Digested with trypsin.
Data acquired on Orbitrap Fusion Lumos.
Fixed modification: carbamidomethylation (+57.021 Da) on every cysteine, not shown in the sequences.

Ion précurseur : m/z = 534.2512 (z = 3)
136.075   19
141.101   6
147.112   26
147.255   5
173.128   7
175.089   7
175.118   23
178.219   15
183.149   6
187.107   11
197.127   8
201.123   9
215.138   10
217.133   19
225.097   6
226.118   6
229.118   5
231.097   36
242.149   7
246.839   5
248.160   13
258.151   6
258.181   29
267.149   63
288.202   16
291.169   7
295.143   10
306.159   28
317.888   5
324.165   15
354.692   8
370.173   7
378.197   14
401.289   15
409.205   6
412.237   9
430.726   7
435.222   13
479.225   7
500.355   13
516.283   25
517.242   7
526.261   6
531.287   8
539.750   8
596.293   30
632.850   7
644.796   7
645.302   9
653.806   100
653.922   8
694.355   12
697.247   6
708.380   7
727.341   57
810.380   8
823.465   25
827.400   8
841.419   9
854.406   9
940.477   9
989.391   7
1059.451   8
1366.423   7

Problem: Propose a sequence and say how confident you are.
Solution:
- FFDLERENACATK (0.99)

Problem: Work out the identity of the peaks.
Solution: y1 +K (147.112); y2 +T (248.160); y4 +CA (479.225); y9²⁺ (539.750); y10²⁺ +L (596.293); y11²⁺ +D (653.806); y12²⁺ +F (727.341); b2 +FF (295.143); y11-H2O²⁺ (644.796); b8-H2O²⁺ (517.242); a2 (267.149); y11-H2O²⁺+i (645.302)